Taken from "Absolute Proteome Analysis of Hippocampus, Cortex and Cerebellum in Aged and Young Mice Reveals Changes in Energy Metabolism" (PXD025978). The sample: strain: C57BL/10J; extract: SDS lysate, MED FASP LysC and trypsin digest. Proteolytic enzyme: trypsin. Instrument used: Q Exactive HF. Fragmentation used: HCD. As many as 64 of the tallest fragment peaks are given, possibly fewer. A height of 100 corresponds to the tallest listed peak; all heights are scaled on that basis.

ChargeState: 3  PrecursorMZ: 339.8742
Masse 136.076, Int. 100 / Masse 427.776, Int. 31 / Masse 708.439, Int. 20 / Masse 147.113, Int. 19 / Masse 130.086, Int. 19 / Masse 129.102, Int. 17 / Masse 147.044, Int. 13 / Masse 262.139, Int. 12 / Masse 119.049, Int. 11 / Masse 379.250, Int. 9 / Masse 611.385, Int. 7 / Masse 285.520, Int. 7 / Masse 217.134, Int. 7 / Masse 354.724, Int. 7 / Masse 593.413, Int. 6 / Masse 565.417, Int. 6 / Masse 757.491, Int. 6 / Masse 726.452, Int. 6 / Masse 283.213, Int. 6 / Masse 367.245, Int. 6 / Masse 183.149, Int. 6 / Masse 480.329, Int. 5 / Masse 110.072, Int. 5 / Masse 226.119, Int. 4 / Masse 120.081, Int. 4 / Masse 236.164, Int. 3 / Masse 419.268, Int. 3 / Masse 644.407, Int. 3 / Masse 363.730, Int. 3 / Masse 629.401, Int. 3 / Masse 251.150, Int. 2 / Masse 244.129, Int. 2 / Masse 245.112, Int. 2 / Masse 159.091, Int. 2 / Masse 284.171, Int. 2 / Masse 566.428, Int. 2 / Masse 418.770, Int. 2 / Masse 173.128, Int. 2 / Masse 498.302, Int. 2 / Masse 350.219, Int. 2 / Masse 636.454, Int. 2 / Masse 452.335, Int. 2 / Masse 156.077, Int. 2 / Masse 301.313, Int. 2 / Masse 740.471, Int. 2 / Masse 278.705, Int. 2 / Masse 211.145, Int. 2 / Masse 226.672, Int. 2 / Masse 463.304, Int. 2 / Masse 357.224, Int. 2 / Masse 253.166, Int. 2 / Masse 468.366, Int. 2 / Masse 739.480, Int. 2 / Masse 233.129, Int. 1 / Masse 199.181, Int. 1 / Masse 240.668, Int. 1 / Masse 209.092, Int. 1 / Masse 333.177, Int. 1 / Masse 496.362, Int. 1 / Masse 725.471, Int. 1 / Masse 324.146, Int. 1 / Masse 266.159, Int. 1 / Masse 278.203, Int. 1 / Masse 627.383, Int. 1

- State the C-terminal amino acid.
  Lysine, symbol K.

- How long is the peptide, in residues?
  8 residues long.

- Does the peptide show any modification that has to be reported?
  The answer is no.

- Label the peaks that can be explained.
  147.11 -> y1, 262.14 -> y2, 644.41 -> y5, 757.49 -> y6, 379.25 -> y6++, 427.78 -> y7++, 285.52 -> y7+++, 129.10 -> y1-H2O, 130.09 -> y1-NH3, 244.13 -> y2-H2O, 245.11 -> y2-NH3, 627.38 -> y5-NH3, 739.48 -> y6-H2O, 740.47 -> y6-NH3, 418.77 -> y7-H2O++, 233.13 -> a2, 183.15 -> internal-PL-CO, 211.15 -> internal-PL, 367.25 -> internal-PLR, 480.33 -> internal-PLRL, 496.36 -> internal-LRLI, 498.30 -> internal-RLID, 593.41 -> internal-PLRLI, 708.44 -> internal-PLRLID, 136.08 -> imm. Y

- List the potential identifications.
  YPLRLIDK, near certain